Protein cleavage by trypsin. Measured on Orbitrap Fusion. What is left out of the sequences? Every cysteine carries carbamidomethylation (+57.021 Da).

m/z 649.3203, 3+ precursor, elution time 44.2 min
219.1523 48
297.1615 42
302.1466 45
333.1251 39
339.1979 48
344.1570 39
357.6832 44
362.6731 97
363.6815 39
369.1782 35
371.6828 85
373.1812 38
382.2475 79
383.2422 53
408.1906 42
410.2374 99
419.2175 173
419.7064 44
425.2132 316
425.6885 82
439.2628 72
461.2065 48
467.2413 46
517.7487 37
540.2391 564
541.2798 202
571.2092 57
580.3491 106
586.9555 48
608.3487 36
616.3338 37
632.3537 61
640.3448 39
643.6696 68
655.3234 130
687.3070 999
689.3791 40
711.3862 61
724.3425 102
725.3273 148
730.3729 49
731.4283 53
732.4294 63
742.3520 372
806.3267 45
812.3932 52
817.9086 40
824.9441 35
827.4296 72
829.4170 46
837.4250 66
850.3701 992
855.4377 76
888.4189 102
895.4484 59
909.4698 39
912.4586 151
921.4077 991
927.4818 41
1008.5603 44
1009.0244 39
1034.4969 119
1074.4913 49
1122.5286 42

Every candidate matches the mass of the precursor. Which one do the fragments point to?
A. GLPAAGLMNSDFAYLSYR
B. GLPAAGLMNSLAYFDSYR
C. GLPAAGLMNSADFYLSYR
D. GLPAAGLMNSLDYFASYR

B (GLPAAGLMNSLAYFDSYR). Matched fragment ions of the b and y series: 9 for A, 16 for B, 9 for C and 11 for D.

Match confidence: confident
Explained peaks: 425.21: y3, 540.24: y4, 687.31: y5, 344.16: y5^2, 850.37: y6, 425.69: y6^2, 921.41: y7, 461.21: y7^2, 1034.50: y8, 517.75: y8^2, 888.42: y16^2, 339.20: b4, 410.24: b5, 580.35: b7, 711.39: b8, 912.46: b10, 408.19: y3-NH3, 541.28: int PAAGLM